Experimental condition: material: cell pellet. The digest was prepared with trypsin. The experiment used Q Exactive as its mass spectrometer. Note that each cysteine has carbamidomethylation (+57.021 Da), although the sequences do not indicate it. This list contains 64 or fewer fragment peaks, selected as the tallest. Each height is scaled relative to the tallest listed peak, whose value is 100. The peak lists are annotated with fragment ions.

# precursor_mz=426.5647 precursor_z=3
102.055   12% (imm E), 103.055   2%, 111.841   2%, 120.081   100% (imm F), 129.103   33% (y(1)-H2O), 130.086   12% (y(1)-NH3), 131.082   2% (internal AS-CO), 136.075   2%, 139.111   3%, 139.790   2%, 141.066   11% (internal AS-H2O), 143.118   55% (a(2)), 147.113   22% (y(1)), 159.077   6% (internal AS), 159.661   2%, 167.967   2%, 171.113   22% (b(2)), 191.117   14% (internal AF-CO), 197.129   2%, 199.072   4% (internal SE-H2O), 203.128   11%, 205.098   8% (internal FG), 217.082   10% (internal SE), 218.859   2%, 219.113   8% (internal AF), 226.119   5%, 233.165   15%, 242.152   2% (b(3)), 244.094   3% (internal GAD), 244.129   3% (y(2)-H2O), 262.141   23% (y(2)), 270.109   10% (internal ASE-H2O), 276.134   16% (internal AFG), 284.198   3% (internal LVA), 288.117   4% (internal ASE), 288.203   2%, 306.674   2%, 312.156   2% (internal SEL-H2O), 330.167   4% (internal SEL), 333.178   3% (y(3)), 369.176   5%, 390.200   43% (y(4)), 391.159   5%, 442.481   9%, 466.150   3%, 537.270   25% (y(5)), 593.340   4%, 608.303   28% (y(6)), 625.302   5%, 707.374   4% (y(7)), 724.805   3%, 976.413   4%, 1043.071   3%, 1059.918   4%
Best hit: GLASELVAFGADK (confident)
Modifications: none | Calculated monoisotopic mass: 1276.6663 Da | Observed mass: 1276.672 Da | Order taken from the database: G1-L2, S4-L6